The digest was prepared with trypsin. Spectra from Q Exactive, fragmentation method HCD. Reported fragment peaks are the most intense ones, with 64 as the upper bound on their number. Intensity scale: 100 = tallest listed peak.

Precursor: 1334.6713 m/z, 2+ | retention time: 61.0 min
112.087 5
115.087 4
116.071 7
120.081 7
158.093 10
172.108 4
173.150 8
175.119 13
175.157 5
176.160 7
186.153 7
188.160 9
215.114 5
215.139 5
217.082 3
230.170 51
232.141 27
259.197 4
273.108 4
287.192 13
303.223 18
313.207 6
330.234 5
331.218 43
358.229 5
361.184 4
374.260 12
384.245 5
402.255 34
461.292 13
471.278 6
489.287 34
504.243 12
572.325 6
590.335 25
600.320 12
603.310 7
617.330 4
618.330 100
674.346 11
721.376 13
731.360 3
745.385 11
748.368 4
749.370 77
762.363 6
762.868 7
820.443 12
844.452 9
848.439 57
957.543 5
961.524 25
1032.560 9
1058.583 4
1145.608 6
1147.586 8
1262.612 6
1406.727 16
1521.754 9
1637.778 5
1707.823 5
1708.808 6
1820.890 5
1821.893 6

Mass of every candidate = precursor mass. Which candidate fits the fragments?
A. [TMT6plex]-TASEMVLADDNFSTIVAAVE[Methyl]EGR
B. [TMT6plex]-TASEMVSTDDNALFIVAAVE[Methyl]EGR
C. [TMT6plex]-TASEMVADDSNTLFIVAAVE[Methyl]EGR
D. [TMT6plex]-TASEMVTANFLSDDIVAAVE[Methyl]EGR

A fits best. Looking at matched b and y ions, we get 25 for A, 16 for B, 16 for C and 16 for D.

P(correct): 0.85
Peak identities: imm(R-17) at 112.087, imm(F) at 120.081, y1-17 at 158.093, y1 at 175.119, y2-17 at 215.114, internal-TI at 215.139, internal-SE at 217.082, cleaved tag at 230.170, y2 at 232.141, internal-E[Methyl]E at 273.108, a1 at 303.223, b1 at 331.218, y3 at 361.184, a2 at 374.260, b2-18 at 384.245, b2 at 402.255, a3 at 461.292, b3-18 at 471.278, b3 at 489.287, y4 at 504.243, a4 at 590.335, b4-18 at 600.320, y5 at 603.310, b4 at 618.330, y6 at 674.346, a5 at 721.376, b5-18 at 731.360, y7 at 745.385, b5 at 749.370, a6 at 820.443, y8 at 844.452, b6 at 848.439, y9 at 957.543, b7 at 961.524, b8 at 1032.560, y10 at 1058.583, y11 at 1145.608, b9 at 1147.586, b10 at 1262.612, y13 at 1406.727, y14 at 1521.754, y16 at 1707.823, y17 at 1820.890, y17+i at 1821.893